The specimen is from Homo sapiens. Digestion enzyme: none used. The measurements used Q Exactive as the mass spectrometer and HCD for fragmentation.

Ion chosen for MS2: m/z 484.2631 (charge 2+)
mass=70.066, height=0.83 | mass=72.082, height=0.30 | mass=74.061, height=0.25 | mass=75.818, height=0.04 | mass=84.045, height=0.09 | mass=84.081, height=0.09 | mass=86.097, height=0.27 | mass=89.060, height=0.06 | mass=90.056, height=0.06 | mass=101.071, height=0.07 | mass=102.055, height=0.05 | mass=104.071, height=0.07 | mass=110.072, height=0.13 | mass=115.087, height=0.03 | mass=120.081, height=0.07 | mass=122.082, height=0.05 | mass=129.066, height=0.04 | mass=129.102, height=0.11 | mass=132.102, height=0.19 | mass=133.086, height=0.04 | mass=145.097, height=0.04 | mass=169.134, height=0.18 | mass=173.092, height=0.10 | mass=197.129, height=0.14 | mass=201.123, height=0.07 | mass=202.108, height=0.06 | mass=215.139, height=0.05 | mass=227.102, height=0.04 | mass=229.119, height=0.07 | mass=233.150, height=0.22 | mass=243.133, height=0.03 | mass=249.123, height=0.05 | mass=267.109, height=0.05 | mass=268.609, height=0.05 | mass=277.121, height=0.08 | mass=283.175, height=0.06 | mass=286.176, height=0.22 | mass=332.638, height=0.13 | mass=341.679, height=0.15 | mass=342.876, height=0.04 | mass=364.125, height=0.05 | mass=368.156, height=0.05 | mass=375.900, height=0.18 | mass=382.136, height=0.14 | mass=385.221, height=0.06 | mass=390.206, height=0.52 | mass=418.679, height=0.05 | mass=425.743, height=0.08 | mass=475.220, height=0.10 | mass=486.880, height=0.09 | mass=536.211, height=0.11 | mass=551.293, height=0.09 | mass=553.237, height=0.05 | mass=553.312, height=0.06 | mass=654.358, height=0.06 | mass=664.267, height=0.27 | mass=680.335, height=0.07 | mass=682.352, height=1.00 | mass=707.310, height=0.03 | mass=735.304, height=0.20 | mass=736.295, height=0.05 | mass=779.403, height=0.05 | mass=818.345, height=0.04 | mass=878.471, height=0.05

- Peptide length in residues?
  Number of residues: 9.

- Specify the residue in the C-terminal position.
  Alanine, symbol A.

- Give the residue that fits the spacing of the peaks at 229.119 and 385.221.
  Difference 156.102, in line with arginine (R) (residue mass 156.101).

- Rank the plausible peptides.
  VERPAEPVA
Match probability: 0.99

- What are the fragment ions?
  90.056 -> y1, 286.176 -> y3, 229.119 -> b2, 385.221 -> b3, 553.312 -> b5, 682.352 -> b6, 341.679 -> b6++, 779.403 -> b7, 390.206 -> b7++, 878.471 -> b8, 201.123 -> a2, 654.358 -> a6, 169.134 -> internal-PV-CO, 197.129 -> internal-PV, 227.102 -> internal-EP, 70.066 -> immonium P, 72.082 -> immonium V, 84.045 -> immonium E-H2O, 102.055 -> immonium E
Likely also present: HEDPGQATL, charge 2, m/z 484.23; its peaks: 132.102 -> y1, 233.150 -> y2, 267.109 -> b2, 382.136 -> b3, 536.211 -> b5, 664.267 -> b6, 735.304 -> b7